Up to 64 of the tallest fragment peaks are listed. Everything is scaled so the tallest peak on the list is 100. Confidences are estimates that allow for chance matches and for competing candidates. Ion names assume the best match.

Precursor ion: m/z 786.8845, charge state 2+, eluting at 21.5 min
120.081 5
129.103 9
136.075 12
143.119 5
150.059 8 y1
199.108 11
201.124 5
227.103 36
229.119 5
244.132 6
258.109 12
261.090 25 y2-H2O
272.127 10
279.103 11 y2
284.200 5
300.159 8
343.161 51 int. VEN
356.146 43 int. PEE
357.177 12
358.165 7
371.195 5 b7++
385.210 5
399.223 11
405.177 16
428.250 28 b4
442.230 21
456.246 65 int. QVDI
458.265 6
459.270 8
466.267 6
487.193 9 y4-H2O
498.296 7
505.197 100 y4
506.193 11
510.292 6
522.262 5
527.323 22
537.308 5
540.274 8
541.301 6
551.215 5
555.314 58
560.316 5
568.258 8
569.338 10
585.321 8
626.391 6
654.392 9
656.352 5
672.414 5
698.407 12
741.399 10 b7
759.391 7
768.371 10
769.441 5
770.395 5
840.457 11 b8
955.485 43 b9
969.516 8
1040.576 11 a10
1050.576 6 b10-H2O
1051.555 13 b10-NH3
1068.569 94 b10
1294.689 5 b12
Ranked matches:
1. KAVENAQVDIPEEM - very strong
Mods: none
Molecular formula: C66H109N17O25S
Calculated monoisotopic mass: 1571.7501 Da
Precursor mass error: +2.7 ppm
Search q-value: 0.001
Neutral mass: 1571.754 Da
Residues the ladder does not order: K1-E4, N5-Q7, P11-E12

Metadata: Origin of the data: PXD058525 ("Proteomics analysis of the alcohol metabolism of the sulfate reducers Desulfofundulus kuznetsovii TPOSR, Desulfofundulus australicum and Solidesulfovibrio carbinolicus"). Conditions of this sample: organism: Desulfofundulus kuznetsovii; strain: TPOSR; material: cells; genotype: wild type; treatment: electron donor: lactate (control); dose: 20 mM; time: mid-exponential phase; setting: 55 °C. Protein digestion was performed with trypsin. Instrument: Orbitrap Exploris 480; fragmentation: HCD.